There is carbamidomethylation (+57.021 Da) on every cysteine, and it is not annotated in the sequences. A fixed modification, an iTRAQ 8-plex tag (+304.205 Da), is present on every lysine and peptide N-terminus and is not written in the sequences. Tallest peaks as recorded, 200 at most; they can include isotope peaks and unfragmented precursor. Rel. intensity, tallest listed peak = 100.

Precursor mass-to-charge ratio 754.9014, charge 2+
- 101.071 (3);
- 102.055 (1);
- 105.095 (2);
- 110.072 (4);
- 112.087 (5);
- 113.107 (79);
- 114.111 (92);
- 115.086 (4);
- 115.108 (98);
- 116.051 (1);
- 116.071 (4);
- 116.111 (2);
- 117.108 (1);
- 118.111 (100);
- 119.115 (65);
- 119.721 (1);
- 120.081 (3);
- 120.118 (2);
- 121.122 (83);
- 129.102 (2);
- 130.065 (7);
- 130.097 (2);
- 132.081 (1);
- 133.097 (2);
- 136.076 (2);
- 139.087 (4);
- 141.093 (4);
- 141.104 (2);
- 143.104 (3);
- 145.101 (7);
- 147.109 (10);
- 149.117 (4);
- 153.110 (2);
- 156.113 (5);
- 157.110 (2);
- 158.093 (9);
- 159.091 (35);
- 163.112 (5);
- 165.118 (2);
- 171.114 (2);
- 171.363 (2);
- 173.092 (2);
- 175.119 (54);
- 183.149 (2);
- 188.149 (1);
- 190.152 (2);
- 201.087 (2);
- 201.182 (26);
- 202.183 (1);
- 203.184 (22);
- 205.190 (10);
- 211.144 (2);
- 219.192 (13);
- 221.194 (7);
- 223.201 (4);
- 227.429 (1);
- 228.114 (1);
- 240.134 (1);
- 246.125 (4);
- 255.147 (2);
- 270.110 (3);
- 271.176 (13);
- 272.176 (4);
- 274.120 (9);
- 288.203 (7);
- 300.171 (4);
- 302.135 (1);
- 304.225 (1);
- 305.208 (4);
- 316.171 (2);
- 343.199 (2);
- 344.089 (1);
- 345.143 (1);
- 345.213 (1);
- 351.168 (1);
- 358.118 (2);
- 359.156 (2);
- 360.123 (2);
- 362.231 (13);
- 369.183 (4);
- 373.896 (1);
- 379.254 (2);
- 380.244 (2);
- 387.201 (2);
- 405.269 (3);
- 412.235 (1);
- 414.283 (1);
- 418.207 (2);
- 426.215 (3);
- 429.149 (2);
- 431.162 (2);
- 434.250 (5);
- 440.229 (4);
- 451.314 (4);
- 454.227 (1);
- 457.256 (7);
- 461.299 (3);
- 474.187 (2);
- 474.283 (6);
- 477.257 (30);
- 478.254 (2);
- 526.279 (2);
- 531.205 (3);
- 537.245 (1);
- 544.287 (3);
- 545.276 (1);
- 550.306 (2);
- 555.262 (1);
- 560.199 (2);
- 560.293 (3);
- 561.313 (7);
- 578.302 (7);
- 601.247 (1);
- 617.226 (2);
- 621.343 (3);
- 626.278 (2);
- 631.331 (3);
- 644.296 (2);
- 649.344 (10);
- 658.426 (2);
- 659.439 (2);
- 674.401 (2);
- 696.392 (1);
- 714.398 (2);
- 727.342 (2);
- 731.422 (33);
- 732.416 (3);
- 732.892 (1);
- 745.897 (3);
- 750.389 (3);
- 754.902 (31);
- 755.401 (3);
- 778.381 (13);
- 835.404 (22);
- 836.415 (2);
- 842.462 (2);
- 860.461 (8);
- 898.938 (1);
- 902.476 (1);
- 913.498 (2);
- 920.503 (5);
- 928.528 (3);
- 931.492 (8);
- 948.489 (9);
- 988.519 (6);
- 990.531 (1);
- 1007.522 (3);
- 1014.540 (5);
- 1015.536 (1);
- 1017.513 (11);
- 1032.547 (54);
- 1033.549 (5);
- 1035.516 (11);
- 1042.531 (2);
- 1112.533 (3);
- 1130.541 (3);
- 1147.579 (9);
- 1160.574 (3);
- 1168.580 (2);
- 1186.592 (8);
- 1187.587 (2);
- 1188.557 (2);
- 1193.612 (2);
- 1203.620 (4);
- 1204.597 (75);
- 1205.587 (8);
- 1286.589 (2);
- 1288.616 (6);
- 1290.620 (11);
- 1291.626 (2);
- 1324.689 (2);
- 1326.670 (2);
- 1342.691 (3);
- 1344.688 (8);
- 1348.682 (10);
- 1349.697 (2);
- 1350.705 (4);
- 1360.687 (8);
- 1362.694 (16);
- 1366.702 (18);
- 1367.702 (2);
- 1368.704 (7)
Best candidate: GDTAEGLSWLR (0.99)
PTMs: only the fixed ones
Formula: C59[13C]7H105N18[15N]O21
Precursor mass error: -3.7 ppm
Matched intensity: 67%
Backbone bonds with an ion: 10 of 10
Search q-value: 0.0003
Species: Capra hircus
Precursor neutral mass: 1507.788 Da
Matched peaks: 118.111 (tag reporter), 115.108 (tag reporter), 114.111 (tag reporter), 121.122 (tag reporter), 113.107 (tag reporter), 119.115 (tag reporter), 1032.547 (y9), 175.119 (y1), 159.091 (imm. W), 731.422 (y6), 754.902 (precursor^2+), 477.257 (b2), 835.404 (b6), 778.381 (b5), 271.176 (y2-NH3), 362.231 (b1), 1017.513 (b8-H2O), 1035.516 (b8), 649.344 (b4), 158.093 (y1-NH3), 948.489 (b7), 274.120 (internal SW), 1147.579 (y10), 931.492 (y8), 860.461 (y7), 578.302 (b3), 561.313 (y4), 457.256 (y3-NH3), 288.203 (y2), 474.283 (y3), 112.087 (imm. R-NH3), 920.503 (a7), 1033.549 (y9 13C), 1014.540 (y9-H2O), 272.176 (internal WL-CO), 300.171 (internal WL), 246.125 (internal SW-CO), 544.287 (y4-NH3), 755.401 (precursor^2+ 13C), 1130.541 (y10-NH3), 745.897 (precursor-H2O^2+), 631.331 (b4-H2O), 1007.522 (a8), 750.389 (a5), 560.293 (b3-H2O), 120.118 (tag reporter), 550.306 (a3), 116.111 (tag reporter), 842.462 (y7-H2O), 387.201 (internal LSW), 714.398 (y6-NH3), 913.498 (y8-H2O), 674.401 (y5), 359.156 (internal TAEG), 157.110 (y1-H2O), 173.092 (internal TA), 171.114 (internal GL), 201.087 (internal AE), 102.055 (imm. E), 117.108 (tag reporter), 1015.536 (y9-H2O 13C), 302.135 (internal TAE)

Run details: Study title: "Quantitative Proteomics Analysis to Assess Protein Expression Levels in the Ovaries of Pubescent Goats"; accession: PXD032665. Organism: Capra hircus. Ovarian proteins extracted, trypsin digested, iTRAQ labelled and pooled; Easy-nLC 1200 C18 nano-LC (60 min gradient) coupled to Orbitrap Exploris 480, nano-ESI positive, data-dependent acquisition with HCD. Recorded for this sample: strain: Anhui white goat; material: ovary; itraq mix: prepubertal and pubertal ovaries. Digestion enzyme: trypsin.